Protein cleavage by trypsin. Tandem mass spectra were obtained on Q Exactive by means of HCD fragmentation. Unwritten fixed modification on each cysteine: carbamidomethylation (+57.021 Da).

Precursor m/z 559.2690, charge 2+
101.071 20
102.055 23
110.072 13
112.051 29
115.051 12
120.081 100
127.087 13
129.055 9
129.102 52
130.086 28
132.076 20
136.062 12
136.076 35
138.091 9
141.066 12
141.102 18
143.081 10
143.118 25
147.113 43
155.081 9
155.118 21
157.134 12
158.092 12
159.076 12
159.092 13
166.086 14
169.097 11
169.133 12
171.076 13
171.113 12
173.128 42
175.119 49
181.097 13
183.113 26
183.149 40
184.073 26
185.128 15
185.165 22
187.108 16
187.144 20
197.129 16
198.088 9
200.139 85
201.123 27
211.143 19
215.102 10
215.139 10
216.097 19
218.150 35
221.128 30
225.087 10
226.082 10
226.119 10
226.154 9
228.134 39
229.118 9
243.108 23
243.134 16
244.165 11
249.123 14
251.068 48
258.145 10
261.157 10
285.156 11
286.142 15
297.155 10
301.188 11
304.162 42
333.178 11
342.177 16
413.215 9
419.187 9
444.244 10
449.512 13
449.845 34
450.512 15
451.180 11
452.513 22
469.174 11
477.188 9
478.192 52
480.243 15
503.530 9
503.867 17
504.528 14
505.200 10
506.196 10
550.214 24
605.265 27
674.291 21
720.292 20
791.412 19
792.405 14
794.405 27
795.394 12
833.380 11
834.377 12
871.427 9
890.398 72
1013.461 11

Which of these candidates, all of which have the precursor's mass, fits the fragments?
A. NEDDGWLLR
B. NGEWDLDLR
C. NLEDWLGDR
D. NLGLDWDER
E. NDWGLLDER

Answer: D
Matched ions (b and y): 1 for A, 1 for B, 3 for C, 9 for D and 3 for E.

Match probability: 99%
Peak labels:
* 102.055 = imm E
* 158.092 = y1-NH3
* 159.092 = imm W
* 175.119 = y1
* 200.139 = a2
* 228.134 = b2
* 285.156 = b3
* 304.162 = y2
* 419.187 = y3
* 605.265 = y4
* 720.292 = y5
* 833.380 = y6
* 834.377 = y6 iso1
* 890.398 = y7